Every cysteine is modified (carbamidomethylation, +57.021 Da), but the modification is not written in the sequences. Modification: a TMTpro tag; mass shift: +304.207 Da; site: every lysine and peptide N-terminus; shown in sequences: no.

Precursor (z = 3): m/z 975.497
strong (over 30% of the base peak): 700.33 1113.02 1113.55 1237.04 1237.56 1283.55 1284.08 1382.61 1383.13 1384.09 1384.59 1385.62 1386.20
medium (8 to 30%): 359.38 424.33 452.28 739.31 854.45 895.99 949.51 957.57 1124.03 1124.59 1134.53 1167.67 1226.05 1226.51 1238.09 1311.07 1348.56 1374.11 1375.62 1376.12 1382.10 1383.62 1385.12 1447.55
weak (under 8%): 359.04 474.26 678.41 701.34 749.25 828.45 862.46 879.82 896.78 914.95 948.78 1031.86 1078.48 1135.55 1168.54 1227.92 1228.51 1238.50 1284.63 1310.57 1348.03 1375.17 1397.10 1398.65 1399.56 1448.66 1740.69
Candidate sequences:
  FPEAISFAPGRPSEGTFEPEDLAR (0.99)
Mods: only the fixed ones; Formula: C126[13C]7H199N31[15N]2O41; Monoisotopic mass: 2923.4677 Da; Intensity explained: 38%; From protein: Putative aminotransferase (KY5_6710c, A0A291QJI4); Protein positions: 42-65; Precursor neutral mass: 2923.469 Da; Residues whose order the peaks leave open: P2-E3, A4-I5, P9-R11, P12-E14, G15-E18, P19-E20, L22-A23
Annotated peaks:
359.38 → y3
424.33 → a1
452.28 → b1
474.26 → y4
678.41 → b3
700.33 → y6
701.34 → y6 iso1
739.31 → b11++
862.46 → b5
895.99 → b14++
914.95 → y17++
949.51 → b6
1031.86 → y19++
1113.02 → b18++
1124.03 → y21++
1134.53 → y10
1135.55 → y10 iso1
1167.67 → b8
1168.54 → b8 iso1
1226.05 → b20++
1237.56 → y23++
1283.55 → b21++
1375.62 → b23++
1447.55 → y13
1448.66 → y13 iso1

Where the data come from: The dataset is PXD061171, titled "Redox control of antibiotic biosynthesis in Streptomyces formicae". The sample was prepared from Streptomyces formicae. The sample: material: whole-cell biomass; medium: SFM agar; time: 5 days growth. The digesting enzyme was trypsin. Mass spectrometer: Orbitrap Eclipse. Fragmentation method: CID. Expect fragment mass errors of up to 0.5 m/z.